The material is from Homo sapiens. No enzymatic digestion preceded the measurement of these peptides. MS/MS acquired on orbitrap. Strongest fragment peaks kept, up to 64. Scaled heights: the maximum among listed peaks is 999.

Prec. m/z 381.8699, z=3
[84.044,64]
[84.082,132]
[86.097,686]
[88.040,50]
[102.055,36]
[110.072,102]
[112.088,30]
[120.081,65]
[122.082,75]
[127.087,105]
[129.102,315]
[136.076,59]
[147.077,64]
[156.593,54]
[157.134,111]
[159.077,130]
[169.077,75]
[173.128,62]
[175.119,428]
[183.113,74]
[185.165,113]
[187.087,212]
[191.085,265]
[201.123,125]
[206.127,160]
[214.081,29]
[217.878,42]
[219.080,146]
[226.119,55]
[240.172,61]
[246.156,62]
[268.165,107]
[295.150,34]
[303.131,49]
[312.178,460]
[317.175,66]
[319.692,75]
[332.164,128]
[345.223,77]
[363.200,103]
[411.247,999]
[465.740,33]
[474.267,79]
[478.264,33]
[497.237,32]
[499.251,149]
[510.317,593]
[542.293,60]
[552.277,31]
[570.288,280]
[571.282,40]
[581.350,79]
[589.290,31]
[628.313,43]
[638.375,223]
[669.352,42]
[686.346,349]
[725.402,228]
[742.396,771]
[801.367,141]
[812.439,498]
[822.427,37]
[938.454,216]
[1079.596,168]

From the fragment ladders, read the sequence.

From precursor m/z 381.8699 and charge 3+, the neutral mass comes to 1142.588 Da.

y ions read from the C-terminal end; the starting point is water plus a proton (19.018):
y1 175.119: +156.101 = R
y2 312.178: +137.059 = H
y3 411.247: +99.069 = V
y4 510.317: +99.070 = V
y5 581.350: +71.033 = A
y6 638.375: +57.025 = G
y7 725.402: +87.027 = S
y8 812.439: +87.037 = S
From the last y ion to the intact peptide (MH+): 331.16 = a gap (residues unknown)

Reading the b ions from the N-terminus, with a proton (1.007) as the start:
b2 219.080: +218.073 = a gap consistent with A + M(+15.99), or M + S
b3 332.164: +113.084 = L/I

Putting the steps together: <218.073>LSSGAVVHR. This is not a full sequence. L = Leu or Ile.

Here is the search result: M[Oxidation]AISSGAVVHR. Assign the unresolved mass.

218.073 Da is M[Oxidation]A, whose residues add up to 218.073.
The whole peptide comes to 1142.587 Da, against 1142.588 measured.

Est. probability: 0.99
Interpreted peaks:
- y1, 175.119
- y2, 312.178
- y2^2, 156.593
- y3, 411.247
- y3^2, 206.127
- y4, 510.317
- y5, 581.350
- y6, 638.375
- y6^2, 319.692
- y7, 725.402
- y8, 812.439
- b2, 219.080
- b3, 332.164
- y2-NH3, 295.150
- b3-CH4SO, 268.165
- b6-CH4SO, 499.251
- b7-CH4SO, 570.288
- a2, 191.085
- internal-IS-CO, 173.128
- internal-IS-H2O, 183.113
- internal-IS, 201.123
- internal-SSGA, 303.131
- imm(L/I), 86.097
- imm(H), 110.072
- imm(R-NH3), 112.088